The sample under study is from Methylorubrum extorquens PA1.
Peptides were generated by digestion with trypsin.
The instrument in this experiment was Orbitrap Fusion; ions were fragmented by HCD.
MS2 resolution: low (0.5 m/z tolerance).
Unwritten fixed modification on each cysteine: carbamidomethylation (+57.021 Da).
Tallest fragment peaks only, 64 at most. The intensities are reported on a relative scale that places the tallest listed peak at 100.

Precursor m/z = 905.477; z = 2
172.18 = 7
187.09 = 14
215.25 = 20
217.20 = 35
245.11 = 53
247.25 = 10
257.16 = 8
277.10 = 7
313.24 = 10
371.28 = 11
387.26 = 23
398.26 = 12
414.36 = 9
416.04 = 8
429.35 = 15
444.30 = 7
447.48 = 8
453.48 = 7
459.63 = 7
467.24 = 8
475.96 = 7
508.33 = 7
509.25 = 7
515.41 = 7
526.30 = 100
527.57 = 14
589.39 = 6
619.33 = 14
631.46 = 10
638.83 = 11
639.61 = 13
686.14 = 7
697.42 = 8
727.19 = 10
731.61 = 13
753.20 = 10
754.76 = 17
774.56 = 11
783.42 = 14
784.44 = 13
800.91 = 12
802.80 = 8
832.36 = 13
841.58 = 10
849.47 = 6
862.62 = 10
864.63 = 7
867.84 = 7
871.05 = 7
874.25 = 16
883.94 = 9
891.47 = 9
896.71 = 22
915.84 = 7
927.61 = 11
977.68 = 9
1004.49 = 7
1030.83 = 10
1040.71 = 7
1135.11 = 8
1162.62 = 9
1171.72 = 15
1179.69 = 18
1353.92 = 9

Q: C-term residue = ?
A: K, lysine.

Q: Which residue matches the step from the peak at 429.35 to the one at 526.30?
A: Observed 96.95, residue mass 97.05, matched to proline (P).

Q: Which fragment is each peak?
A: a2 217.20; b2 245.11; y2-H2O 257.16; y4 429.35; y5-H2O 508.33; y5-NH3 509.25; y5 526.30; b6 631.46; y6 639.61; y14(2+) 727.19; y15(2+) 783.42; y8-H2O 849.47; p-H2O(2+) 896.71; y9-H2O 977.68; y11-NH3 1162.62; b11 1171.72; y11 1179.69

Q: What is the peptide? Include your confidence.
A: MIITGDPSQIDLPPGQK (confidence 99%)